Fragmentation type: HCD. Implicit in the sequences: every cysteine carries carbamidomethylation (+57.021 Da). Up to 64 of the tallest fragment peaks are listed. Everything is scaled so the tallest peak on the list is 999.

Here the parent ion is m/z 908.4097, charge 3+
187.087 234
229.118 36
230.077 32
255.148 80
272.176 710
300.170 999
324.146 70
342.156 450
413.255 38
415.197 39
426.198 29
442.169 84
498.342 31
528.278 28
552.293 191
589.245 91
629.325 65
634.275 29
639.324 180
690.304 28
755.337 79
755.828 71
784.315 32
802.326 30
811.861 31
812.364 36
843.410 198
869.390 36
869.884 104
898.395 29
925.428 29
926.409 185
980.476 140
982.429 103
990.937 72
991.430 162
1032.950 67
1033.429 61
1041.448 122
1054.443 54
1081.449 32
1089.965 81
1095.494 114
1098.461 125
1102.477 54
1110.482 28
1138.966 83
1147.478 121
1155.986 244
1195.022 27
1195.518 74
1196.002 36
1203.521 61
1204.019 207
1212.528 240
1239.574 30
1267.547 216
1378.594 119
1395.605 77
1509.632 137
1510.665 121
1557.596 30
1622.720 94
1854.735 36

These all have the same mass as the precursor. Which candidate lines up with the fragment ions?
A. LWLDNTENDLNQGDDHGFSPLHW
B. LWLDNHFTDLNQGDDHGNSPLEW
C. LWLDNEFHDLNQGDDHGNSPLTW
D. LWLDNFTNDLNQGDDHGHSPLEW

A
Match counts for b and y ions: 23 for A, 8 for B, 7 for C and 7 for D.

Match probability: 99%
Ions assigned:
342.156  y2
552.293  y4
639.324  y5
843.410  y7
980.476  y8
1095.494  y9
1267.547  y11
634.275  y11^2
1395.605  y12
1509.632  y13
755.337  y13^2
1622.720  y14
811.861  y14^2
869.390  y15^2
926.409  y16^2
990.937  y17^2
1041.448  y18^2
1098.461  y19^2
1155.986  y20^2
1212.528  y21^2
300.170  b2
413.255  b3
528.278  b4
187.087  y1-H2O
324.146  y2-H2O
1378.594  y12-NH3
982.429  y17-NH3^2
1032.950  y18-NH3^2
1089.965  y19-NH3^2
1147.478  y20-NH3^2
1203.521  y21-H2O^2
1204.019  y21-NH3^2
272.176  a2
229.118  internal LD
230.077  internal DN
415.197  internal WLD
812.364  y14^2 isotope
991.430  y17^2 isotope